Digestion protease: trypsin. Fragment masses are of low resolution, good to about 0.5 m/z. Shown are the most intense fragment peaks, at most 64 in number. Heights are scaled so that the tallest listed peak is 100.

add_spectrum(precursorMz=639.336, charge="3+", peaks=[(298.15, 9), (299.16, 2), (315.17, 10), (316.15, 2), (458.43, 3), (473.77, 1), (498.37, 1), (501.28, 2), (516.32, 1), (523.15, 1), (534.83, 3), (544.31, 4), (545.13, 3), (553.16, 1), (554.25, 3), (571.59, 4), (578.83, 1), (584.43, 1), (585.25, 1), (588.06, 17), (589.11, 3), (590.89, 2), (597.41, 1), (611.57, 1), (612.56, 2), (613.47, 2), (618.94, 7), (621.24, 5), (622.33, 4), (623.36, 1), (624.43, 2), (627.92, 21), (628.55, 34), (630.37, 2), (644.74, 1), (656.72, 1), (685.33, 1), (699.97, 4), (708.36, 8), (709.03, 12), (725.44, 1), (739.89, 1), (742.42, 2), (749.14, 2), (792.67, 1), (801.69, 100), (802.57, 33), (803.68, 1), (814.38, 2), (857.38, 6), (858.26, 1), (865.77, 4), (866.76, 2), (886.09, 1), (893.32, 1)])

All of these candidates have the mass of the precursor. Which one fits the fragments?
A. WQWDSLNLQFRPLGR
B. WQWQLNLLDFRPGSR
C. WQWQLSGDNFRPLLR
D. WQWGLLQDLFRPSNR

Option C.

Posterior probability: 0.99
Peak assignments: y6 or y13^2 801.69; y10^2 588.06; b2 315.17; b2-NH3 298.15; y12^2 708.36; y14^2 865.77; y9^2 544.31; y7^2 458.43; y13^3 534.83